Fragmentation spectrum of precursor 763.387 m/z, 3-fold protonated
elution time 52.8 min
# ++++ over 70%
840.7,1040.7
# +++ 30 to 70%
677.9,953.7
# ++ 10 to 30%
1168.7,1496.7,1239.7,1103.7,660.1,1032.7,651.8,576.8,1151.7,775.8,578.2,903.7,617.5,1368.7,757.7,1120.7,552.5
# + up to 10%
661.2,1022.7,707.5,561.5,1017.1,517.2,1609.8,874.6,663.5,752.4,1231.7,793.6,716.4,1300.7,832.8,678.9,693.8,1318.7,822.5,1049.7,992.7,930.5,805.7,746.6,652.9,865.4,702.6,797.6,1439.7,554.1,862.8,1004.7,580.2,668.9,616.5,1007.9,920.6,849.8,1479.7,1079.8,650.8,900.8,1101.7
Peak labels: 840.7 y6, 953.7 y7 +L, 1040.7 y8 +S, 1168.7 y9 +Q, 1239.7 y10 +A, 1368.7 y11 +E, 1439.7 y12 +A, 1496.7 y13 +G, 1609.8 y14 +L, 805.7 y14^2, 920.6 b9, 1049.7 b10 +E, 1120.7 b11 +A, 822.5 y6-H2O, 1022.7 y8-H2O, 1151.7 y9-NH3, 903.7 b9-NH3, 1103.7 b11-NH3, 757.7 precursor-H2O^3
Peptide candidates: {"QKDVAHLGAEAQSLYTWQSR": "99%"}
Elemental formula: C100H154N30O32
Monoisotopic mass: 2287.1345 Da
Bond coverage: 9 of 19
Source protein: Dihydropyrimidinase-related protein 2 (DPYSL2, A0A6J0VGG7)
Measured neutral mass: 2287.139 Da
Stretches of unproven order: Q1-H6, Y15-R20

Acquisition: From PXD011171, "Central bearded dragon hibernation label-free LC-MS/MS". The sample under study is from Pogona vitticeps. Protease used: trypsin. Measured on Orbitrap Fusion Lumos. Low-resolution MS/MS; allow 0.5 m/z on fragment masses.